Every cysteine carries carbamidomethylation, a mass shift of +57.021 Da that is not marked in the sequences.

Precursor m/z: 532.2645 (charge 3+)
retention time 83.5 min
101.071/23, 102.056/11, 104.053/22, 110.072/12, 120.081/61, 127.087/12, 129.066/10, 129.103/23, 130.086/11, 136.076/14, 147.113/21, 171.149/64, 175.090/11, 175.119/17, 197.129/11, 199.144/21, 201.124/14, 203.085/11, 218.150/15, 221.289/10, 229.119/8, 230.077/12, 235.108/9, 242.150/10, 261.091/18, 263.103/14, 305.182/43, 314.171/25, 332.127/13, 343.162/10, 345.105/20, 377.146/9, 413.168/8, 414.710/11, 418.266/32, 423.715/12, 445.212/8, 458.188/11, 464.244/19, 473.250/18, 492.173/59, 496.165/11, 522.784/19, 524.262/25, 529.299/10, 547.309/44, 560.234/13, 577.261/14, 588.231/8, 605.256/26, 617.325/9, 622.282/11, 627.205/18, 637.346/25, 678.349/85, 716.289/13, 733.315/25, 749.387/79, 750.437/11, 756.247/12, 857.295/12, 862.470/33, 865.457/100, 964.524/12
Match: FDNDLQLAMELSAK
Probability correct: 99%
Modified residues: none
Formula: C69H111N17O24S
Monoisotopic mass: 1593.7709 Da
Protein match: Ankyrin repeat domain-containing protein 13A (ANKRD13A, Q8IZ07)
Location: 550-563
Observed mass: 1593.772 Da
Matched peaks: imm. Q 101.071, imm. E 102.056, imm. M 104.053, imm. F 120.081, y1-H2O 129.103, y1-NH3 130.086, y1 147.113, internal AM-CO 175.090, y2-NH3 201.124, internal AM 203.085, y2 218.150, internal DL 229.119, internal DN 230.077, a2 235.108, internal LQ 242.150, internal ME 261.091, b2 263.103, y3 305.182, internal AME 332.127, internal NDL 343.162, internal DND 345.105, b3 377.146, y4 418.266, internal LAME 445.212, internal DNDL 458.188, b4 492.173, y5-H2O 529.299, y5 547.309, a5 577.261, b5-NH3 588.231, b5 605.256, y6 678.349, b6-NH3 716.289, b6 733.315, y7 749.387, y8 862.470

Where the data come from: Material from Homo sapiens was analysed. Sample conditions: material: bladder tissue; method: LC-MS/MS, Q Exactive HF. Proteins were digested with trypsin. Ions fragmented via HCD.